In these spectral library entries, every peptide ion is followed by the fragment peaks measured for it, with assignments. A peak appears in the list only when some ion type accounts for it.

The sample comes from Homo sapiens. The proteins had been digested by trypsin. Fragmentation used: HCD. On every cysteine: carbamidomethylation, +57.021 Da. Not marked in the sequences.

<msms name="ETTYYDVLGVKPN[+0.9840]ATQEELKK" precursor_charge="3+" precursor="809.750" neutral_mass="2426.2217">
<mz>129.103 136.076 147.113 203.103 213.088 231.099 275.209 314.135 359.157 388.294 442.165 477.200 517.334 579.805 640.263 643.853 721.896 755.290 778.444 827.978 854.365 885.489 946.533 967.017 1024.461 1048.550 1049.055 1099.080 1158.606 1286.685</mz>
<i>64 100 13 9 21 14 5 34 24 5 10 75 10 13 28 16 36 28 31 16 32 38 17 46 12 14 25 9 64 8</i>
<assignment>"y1-H2O" "immonium Y" "y1" "a2" "b2-H2O" "b2" "y2" "b3-H2O" "internal TQE" "y3" "internal YYD" "b4-H2O" "y4" "y10++" "b5-H2O" "y11++" "y13++" "b6-H2O" "y14++" "y15++" "b7-H2O" "y16++" "y8" "y17++" "b9-H2O" "y18++" "y18++ isotope" "y19++" "y10" "y11"</assignment>
</msms>
Conf.: fairly high